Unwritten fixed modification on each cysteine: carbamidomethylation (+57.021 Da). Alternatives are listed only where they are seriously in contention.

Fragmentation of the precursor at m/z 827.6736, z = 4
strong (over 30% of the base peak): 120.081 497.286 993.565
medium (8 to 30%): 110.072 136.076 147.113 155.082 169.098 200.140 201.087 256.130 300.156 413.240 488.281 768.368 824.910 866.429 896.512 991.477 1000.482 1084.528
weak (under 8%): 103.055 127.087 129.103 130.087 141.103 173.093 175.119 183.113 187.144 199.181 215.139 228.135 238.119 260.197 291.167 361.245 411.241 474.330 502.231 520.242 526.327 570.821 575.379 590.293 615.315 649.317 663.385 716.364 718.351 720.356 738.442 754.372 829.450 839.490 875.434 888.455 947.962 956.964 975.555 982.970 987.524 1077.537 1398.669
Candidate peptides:
1) AEVLIHNNADGTYHITYSPAFPGTYTITIK [confident]
Chemical formula: C152H227N37O46 | Calculated mass: 3306.6561 Da | Intensity explained: 85% | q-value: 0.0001 | Protein: Filamin-C (FLNC, Q14315) | Protein positions: 1200-1229 | Organism: Homo sapiens | Precursor neutral mass: 3306.665 Da | Residues whose order the peaks leave open: A1-E2, N7-D10, G11-Y13, P19-A20
Peaks accounted for:
147.113	y1 +K
260.197	y2 +I
361.245	y3 +T
474.330	y4 +I
575.379	y5 +T
738.442	y6 +Y
839.490	y7 +T
896.512	y8 +G
993.565	y9 +P
497.286	y9(2+)
570.821	y10(2+) +F
201.087	b2 +AE
300.156	b3 +V
413.240	b4 +L
526.327	b5 +I
663.385	b6 +H
1077.537	b10
1398.669	b13 +GTY
768.368	b14(2+) +H
824.910	b15(2+) +I
875.434	b16(2+) +T
956.964	b17(2+) +Y
1000.482	b18(2+) +S
1084.528	b20(2+) +PA
129.103	y1-18
130.087	y1-17
411.241	y7-18(2+)
975.555	y9-18
488.281	y9-18(2+)
866.429	b16-18(2+)
947.962	b17-18(2+)
991.477	b18-18(2+)
173.093	a2
127.087	internal PG-28
141.103	internal PA-28
155.082	internal PG
169.098	internal PA
187.144	internal IT-28
215.139	internal IT
238.119	internal SPA-18
256.130	internal SPA
520.242	internal PGTYT
110.072	immonium H
120.081	immonium F
136.076	immonium Y

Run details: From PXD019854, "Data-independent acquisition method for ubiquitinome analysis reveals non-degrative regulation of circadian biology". This sample is of Homo sapiens origin. Recorded for this sample: strain: U2OS; material: cells; treatment: MG132 (proteasome inhibitor); dose: 10 µM; time: 4 h; medium: DMEM with 10% fetal bovine serum; extract: diGly (K-ε-GG) antibody enrichment; fraction: pool P2. Cleaved with trypsin. Instrument used: Q Exactive. Fragmentation used: HCD.